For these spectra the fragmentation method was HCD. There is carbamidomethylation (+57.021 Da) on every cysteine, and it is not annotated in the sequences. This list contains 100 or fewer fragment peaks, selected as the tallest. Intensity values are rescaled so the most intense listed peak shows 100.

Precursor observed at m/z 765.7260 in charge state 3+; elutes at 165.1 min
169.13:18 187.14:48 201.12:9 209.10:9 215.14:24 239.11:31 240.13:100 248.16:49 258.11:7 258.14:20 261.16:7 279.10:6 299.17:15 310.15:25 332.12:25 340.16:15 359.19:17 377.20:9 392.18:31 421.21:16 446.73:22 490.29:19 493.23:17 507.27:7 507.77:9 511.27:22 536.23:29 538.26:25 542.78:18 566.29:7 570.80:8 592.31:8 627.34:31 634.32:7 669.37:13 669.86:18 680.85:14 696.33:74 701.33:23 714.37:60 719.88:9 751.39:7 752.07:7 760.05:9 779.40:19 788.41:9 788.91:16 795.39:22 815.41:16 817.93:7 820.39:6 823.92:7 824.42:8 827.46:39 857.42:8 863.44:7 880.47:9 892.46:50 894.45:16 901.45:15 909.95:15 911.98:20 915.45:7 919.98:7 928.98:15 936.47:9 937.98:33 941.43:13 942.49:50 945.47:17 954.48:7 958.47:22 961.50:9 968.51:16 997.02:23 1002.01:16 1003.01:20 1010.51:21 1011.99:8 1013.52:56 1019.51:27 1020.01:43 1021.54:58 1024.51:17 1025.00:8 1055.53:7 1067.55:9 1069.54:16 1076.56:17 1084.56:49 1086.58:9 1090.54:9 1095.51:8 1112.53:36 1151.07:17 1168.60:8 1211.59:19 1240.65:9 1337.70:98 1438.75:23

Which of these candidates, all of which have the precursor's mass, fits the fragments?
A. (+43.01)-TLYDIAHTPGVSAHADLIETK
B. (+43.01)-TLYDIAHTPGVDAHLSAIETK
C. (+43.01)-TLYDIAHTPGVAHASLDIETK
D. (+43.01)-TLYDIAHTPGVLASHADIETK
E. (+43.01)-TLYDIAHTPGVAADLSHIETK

E fits best.

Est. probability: 0.99
Explained peaks:
201.12	int LS
209.10	int AH
239.11	int HT
240.13	b2-H2O
248.16	y2
258.11	int AAD
258.14	b2
279.10	int YD
299.17	int GVAA
310.15	int AHT
359.19	y3-H2O
377.20	y3
392.18	int LYD
421.21	b3
490.29	y4
507.27	y9²⁺
536.23	b4
542.78	y10²⁺
592.31	y11²⁺
627.34	y5
714.37	y6
719.88	y14²⁺
760.05	precursor-NH3³⁺
779.40	y15-H2O²⁺
788.41	y15²⁺
788.91	y15²⁺ iso1
815.41	y16-NH3²⁺
823.92	y16²⁺
824.42	y16²⁺ iso1
827.46	y7
857.42	b7
880.47	y17²⁺
894.45	b17-H2O²⁺
928.98	y18-H2O²⁺
937.98	y18²⁺
942.49	y8
958.47	b8
1010.51	y19-H2O²⁺
1013.52	y9
1019.51	y19²⁺
1020.01	y19²⁺ iso1
1024.51	b19²⁺
1084.56	y10
1112.53	b10
1211.59	b11
1240.65	y12
1337.70	y13
1438.75	y14